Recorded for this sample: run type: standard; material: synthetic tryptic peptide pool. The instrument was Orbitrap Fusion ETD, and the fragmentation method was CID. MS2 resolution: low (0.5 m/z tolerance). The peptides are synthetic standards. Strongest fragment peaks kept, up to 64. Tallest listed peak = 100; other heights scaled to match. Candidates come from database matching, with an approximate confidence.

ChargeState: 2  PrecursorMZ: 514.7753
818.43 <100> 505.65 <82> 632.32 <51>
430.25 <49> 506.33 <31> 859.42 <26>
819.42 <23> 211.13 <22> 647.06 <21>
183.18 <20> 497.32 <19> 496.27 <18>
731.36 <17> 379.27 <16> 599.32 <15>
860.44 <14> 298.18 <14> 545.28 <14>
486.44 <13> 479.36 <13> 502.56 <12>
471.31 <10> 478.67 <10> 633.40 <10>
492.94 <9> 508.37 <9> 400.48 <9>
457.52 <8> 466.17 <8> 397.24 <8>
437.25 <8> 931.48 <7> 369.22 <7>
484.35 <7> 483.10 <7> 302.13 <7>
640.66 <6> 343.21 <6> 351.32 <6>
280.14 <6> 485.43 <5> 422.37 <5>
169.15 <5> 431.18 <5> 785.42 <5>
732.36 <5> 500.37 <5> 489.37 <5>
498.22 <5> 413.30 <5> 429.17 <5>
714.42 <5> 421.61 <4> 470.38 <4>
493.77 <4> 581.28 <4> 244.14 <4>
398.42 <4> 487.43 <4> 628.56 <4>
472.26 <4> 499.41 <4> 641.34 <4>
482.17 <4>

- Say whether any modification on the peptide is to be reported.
  No, none to report.

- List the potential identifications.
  {"PLSVSDSPAR": "secure"}

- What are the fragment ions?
  y3 +PAR 343.21
y4 +S 430.25
y5 +D 545.28
y6 +S 632.32
y7 +V 731.36
y8 +S 818.43
y9 +L 931.48
b2 +PL 211.13
b3 +S 298.18
b4 +V 397.24
b5 +S 484.35
b6 +D 599.32
y4-NH3 413.30
y7-NH3 714.42
b3-H2O 280.14
b4-H2O 379.27
b6-H2O 581.28
a2 183.18
a4 369.22
prec-H2O++ 505.65
y4 isotope 431.18
y6 isotope 633.40
y7 isotope 732.36
y8 isotope 819.42